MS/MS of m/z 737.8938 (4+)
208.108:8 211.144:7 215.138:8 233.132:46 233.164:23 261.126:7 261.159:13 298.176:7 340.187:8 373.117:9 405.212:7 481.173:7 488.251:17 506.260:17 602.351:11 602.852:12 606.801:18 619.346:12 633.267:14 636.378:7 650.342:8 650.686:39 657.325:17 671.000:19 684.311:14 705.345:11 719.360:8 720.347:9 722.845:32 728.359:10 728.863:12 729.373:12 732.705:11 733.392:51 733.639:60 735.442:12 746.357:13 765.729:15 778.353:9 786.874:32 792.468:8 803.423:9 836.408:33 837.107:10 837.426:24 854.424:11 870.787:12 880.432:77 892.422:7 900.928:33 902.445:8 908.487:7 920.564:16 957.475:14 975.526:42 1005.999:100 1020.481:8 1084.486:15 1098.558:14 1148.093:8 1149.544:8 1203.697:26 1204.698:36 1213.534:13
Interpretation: QPITTIVGKPIEVQMTPQPSREEVDR (confident)
Elemental formula: C127H214N36O42S | Calculated monoisotopic mass: 2947.5437 Da | Mass error: +0.8 ppm | Share of listed intensity explained: 46% | Protein's organism: Mus musculus | Neutral mass: 2947.546 Da | Order not shown by the fragments: Q1-P2, G8-K9, P17-R26
Fragment ions:
208.108 8 b_2-H2O
211.144 7 internal-PI
215.138 8 internal-IT
233.132 46 unknown
233.164 23 unknown
261.126 7 unknown
261.159 13 unknown
298.176 7 unknown
340.187 8 internal-PIE
373.117 9 unknown
405.212 7 unknown
481.173 7 unknown
488.251 17 unknown
506.260 17 unknown
602.351 11 unknown
602.852 12 unknown
606.801 18 y_10++
619.346 12 unknown
633.267 14 unknown
636.378 7 unknown
650.342 8 unknown
650.686 39 unknown
657.325 17 y_11++
671.000 19 y_17+++
684.311 14 unknown
705.345 11 unknown
719.360 8 unknown
720.347 9 unknown
722.845 32 y_12++
728.359 10 unknown
728.863 12 unknown
729.373 12 unknown
732.705 11 y_19+++
733.392 51 parent-H2O++++
733.639 60 parent-NH3++++
735.442 12 b_7-H2O
746.357 13 unknown
765.729 15 y_20+++
778.353 9 unknown
786.874 32 y_13++
792.468 8 unknown
803.423 9 y_21+++
836.408 33 y_14++
837.107 10 y_22+++
837.426 24 unknown
854.424 11 unknown
870.787 12 y_23+++
880.432 77 unknown
892.422 7 y_15-NH3++
900.928 33 y_15++
902.445 8 unknown
908.487 7 y_24+++
920.564 16 unknown
957.475 14 y_16++
975.526 42 unknown
1005.999 100 y_17++
1020.481 8 unknown
1084.486 15 unknown
1098.558 14 y_19++
1148.093 8 y_20++
1149.544 8 unknown
1203.697 26 unknown
1204.698 36 unknown
1213.534 13 unknown

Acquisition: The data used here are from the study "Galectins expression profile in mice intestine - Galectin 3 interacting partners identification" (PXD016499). The material is from Mus musculus. Recorded for this sample: strain: C57BL/6; material: jejunum enterocytes. Proteins were cut into peptides with trypsin. The technique used to fragment the peptides was HCD.